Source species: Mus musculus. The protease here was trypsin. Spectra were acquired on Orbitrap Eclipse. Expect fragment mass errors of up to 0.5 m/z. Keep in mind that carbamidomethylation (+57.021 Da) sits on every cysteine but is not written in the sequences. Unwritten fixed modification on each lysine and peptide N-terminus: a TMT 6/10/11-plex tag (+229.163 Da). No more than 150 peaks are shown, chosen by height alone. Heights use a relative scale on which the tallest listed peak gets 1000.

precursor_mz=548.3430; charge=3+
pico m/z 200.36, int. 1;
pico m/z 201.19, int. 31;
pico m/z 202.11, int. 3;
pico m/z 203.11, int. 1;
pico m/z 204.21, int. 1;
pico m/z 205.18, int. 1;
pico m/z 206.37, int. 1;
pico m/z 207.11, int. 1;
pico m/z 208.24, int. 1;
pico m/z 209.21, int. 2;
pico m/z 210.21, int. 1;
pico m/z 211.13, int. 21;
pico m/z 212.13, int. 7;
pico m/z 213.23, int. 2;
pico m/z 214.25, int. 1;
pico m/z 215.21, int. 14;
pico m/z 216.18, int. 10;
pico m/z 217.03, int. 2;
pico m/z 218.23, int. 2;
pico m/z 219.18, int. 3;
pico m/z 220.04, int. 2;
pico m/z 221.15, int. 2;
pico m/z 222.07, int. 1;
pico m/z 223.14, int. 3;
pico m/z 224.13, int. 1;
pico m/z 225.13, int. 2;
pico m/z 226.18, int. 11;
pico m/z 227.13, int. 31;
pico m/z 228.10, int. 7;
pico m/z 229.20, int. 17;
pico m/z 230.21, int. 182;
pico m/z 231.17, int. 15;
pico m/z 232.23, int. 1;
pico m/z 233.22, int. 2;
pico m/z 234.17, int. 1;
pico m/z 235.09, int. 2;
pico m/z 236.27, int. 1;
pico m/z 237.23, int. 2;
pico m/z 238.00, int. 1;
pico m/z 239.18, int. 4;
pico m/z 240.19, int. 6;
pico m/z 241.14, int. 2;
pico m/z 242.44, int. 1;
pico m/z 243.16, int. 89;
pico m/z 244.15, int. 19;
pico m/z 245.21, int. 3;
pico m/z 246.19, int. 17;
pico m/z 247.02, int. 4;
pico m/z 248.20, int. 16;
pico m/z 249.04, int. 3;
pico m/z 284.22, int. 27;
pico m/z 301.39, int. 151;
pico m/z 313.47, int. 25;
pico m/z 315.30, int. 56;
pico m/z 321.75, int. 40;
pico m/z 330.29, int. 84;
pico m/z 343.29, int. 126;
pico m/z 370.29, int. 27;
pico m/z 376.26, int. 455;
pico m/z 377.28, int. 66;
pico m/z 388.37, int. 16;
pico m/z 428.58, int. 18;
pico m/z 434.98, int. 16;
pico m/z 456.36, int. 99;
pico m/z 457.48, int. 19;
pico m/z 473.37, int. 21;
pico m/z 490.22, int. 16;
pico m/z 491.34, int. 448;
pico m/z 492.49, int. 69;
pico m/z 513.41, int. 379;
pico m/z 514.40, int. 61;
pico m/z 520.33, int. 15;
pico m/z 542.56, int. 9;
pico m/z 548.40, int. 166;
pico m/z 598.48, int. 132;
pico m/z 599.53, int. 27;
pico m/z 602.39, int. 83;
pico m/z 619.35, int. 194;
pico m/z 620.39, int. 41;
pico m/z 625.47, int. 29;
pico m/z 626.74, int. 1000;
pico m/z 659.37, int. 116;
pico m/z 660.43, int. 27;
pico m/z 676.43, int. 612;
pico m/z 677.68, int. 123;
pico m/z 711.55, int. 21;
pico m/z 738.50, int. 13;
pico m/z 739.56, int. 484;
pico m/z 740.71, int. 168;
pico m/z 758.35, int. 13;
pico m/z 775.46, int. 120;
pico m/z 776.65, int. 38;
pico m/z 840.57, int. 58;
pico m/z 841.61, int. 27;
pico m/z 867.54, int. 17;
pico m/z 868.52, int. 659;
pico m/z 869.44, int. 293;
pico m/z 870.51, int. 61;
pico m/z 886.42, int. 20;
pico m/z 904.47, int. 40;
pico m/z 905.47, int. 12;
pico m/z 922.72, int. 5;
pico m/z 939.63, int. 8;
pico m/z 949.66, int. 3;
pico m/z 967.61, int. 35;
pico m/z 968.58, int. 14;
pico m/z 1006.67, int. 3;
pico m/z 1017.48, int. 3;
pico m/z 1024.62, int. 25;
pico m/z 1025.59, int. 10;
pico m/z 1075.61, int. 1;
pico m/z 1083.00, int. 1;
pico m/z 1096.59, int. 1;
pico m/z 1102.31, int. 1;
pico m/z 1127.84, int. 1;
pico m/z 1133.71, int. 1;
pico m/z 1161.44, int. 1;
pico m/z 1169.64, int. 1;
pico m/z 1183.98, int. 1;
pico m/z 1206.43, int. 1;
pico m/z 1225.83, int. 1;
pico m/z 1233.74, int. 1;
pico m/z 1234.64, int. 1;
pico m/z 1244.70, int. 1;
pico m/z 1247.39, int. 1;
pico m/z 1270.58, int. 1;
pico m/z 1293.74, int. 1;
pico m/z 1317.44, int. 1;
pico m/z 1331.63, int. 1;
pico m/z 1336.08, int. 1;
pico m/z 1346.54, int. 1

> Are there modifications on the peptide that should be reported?
No modifications to list.

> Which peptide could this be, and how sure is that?
IIGILEVGQDK [99%]

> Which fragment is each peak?
a1: 315.30
b1: 343.29
b5 2+: 370.29
y1: 376.26
y1 iso1: 377.28
b2: 456.36
b2 iso1: 457.48
y2-H2O: 473.37
y2: 491.34
y2 iso1: 492.49
b3: 513.41
b3 iso1: 514.40
a4: 598.48
y3-NH3: 602.39
y3: 619.35
y3 iso1: 620.39
b10-H2O 2+: 625.47
y4-NH3: 659.37
y4-NH3 iso1: 660.43
y4: 676.43
b5: 739.56
b5 iso1: 740.71
y5: 775.46
y5 iso1: 776.65
b6: 868.52
b6 iso1: 869.44
y6-H2O: 886.42
y6: 904.47
y6 iso1: 905.47
b7: 967.61
b7 iso1: 968.58
b8: 1024.62
b8 iso1: 1025.59